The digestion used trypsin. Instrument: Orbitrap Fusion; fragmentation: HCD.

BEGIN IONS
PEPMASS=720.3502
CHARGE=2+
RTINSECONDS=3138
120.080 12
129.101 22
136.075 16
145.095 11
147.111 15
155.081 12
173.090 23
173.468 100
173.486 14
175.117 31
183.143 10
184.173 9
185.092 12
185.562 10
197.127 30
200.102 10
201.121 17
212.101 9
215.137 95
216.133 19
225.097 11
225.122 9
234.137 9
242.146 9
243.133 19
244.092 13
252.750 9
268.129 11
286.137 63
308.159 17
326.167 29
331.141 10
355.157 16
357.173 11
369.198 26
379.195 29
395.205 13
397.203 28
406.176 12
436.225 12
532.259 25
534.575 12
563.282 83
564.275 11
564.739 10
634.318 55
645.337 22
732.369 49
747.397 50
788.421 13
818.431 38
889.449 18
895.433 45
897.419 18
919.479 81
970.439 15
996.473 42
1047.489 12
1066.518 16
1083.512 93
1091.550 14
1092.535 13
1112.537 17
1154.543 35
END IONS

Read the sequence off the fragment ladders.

The uncharged mass of the precursor at m/z 720.3502 (2+) is 1438.686 Da.

y ions read from the C-terminal end; the starting point is water plus a proton (19.018):
y1 175.117: +156.099 = R
y3 369.198: +194.081 = maybe G + H; order not shown
y4 532.259: +163.061 = Y
y5 645.337: +113.078 = L/I
y6 732.369: +87.032 = S
y7 895.433: +163.064 = Y
y8 996.473: +101.040 = T
y9 1083.512: +87.039 = S
y10 1154.543: +71.031 = A
Between the last y ion and the whole peptide (MH+): 285.15 = maybe E + R, or V + W; order not shown

b series, read from the N-terminus, beginning at a proton (1.007):
b? 286.137: +285.130 = maybe E + R, or V + W; order not shown
b? 357.173: +71.036 = A

From these steps alone: <gap 285.130>ASTYSLY<gap 194.081>R. Leu and Ile weigh the same, so both are written L.

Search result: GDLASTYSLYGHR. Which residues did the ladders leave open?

285.130 = GDL (calculated 285.132)
194.081 = GH (calculated 194.080)
Its calculated mass is 1438.684 Da, and the precursor gives 1438.686.

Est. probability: 0.99
Peak annotations: 136.075 -> imm Y; 175.117 -> y(1); 268.129 -> b(3)-H2O; 286.137 -> b(3); 357.173 -> b(4); 369.198 -> y(3); 532.259 -> y(4); 634.318 -> y(11)++; 645.337 -> y(5); 732.369 -> y(6); 895.433 -> y(7); 996.473 -> y(8); 1083.512 -> y(9); 1154.543 -> y(10)